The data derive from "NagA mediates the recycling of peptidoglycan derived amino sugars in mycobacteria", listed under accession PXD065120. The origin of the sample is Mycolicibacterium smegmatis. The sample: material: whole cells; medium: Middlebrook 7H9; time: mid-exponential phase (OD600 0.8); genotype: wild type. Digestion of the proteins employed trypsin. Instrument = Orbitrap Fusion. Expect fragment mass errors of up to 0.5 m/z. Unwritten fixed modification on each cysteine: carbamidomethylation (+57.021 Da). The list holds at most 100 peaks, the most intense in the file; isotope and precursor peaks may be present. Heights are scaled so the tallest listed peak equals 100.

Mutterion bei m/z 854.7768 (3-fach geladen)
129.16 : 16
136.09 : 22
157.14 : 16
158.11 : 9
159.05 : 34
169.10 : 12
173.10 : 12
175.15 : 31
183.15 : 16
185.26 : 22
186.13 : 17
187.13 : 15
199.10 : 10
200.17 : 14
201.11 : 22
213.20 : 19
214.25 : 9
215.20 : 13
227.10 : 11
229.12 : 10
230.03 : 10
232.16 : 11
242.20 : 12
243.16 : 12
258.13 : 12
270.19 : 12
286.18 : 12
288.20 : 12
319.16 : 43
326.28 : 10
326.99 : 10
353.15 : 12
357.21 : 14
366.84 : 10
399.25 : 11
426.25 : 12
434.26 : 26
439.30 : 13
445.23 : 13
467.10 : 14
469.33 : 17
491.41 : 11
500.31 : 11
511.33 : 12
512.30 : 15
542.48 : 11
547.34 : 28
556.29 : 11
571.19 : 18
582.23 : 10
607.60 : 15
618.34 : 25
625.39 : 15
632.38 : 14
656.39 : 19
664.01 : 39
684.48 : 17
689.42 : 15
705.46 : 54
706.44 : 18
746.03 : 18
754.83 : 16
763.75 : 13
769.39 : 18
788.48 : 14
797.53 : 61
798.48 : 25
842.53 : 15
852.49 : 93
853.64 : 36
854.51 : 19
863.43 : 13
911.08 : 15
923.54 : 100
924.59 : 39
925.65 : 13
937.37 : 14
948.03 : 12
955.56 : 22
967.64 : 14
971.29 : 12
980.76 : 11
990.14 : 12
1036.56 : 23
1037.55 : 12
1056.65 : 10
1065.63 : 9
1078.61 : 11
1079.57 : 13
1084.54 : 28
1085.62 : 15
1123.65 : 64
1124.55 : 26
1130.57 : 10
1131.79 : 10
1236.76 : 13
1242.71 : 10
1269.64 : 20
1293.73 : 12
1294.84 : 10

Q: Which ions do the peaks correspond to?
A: y1 +R at 175.15; y2 +G at 232.16; y3 +S at 319.16; y4 +D at 434.26; y5 +L at 547.34; y6 +A at 618.34; y7 +S at 705.46; y8 +F at 852.49; y9 +A at 923.54; y10 +I at 1036.56; y11 +S at 1123.65; y12 +L at 1236.76; y13 +G at 1293.73; b2 +ID at 229.12; b5++ +ADR at 286.18; b6 +L at 684.48; b7 +I at 797.53; b7++ at 399.25; b9 +GT at 955.56; b10 +E at 1084.54; b12 +GQ at 1269.64; b13++ +G at 664.01; y1-H2O at 157.14; a6 at 656.39; y7 13C at 706.44; b7 13C at 798.48; y8 13C at 853.64; y9 13C at 924.59; y10 13C at 1037.55; b10 13C at 1085.62; y13 13C at 1294.84

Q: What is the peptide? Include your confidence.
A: IDADRLIGTEGQGLSIAFSALDSGR - 99%

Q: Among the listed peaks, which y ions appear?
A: y1, y2, y3, y4, y5, y6, y7, y8, y9, y10, y11, y12 and y13.

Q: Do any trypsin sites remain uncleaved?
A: Yes; the enzyme missed 1, after R5.

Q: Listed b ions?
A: b2, b5, b6, b7, b9, b10, b12 and b13.

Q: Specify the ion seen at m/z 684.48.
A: At m/z 684.48: b6, corresponding to the first 6 residues (IDADRL), charge 1+.